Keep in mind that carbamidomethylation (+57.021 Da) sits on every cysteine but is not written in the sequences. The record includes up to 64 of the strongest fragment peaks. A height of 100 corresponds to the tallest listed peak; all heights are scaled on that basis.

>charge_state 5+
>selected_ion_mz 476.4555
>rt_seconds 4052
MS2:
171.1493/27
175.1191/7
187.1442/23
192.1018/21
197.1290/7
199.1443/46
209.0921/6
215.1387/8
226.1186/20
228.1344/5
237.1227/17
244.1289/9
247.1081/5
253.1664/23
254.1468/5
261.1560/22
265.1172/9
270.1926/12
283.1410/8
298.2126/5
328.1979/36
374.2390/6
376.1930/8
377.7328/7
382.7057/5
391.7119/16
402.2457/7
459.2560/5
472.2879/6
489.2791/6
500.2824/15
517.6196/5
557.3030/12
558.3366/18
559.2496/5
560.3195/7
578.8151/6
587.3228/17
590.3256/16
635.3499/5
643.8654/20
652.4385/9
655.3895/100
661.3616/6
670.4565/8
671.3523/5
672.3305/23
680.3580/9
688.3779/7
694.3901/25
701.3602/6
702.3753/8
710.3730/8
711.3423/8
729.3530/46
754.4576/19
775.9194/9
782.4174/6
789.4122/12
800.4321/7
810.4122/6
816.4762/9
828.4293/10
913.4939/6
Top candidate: LRTEGDGVYTLNDKKQWINK
P(correct): 99%
Close rivals: none in contention
Modified residues: none; Share of listed intensity explained: 38%
Ion assignments: [(244.1289, "y2-NH3"), (253.1664, "b2-NH3"), (261.1560, "y2"), (270.1926, "b2"), (374.2390, "y3"), (472.2879, "a4"), (500.2824, "b4"), (517.6196, "y12+++"), (557.3030, "b5"), (560.3195, "y4"), (578.8151, "y9-NH3++"), (587.3228, "y9++"), (635.3499, "y10-NH3++"), (643.8654, "y10++"), (671.3523, "y5-NH3"), (672.3305, "b6"), (688.3779, "y5"), (694.3901, "y11++"), (701.3602, "a7"), (711.3423, "b7-H2O"), (729.3530, "b7"), (775.9194, "y12++"), (800.4321, "a8"), (810.4122, "b8-H2O"), (816.4762, "y6"), (828.4293, "b8")]

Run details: Species of origin: Homo sapiens. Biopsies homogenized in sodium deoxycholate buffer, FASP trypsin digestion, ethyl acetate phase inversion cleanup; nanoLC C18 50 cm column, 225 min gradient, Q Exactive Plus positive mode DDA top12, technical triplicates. Enzyme used for proteolysis: trypsin. Fragmentation type: HCD.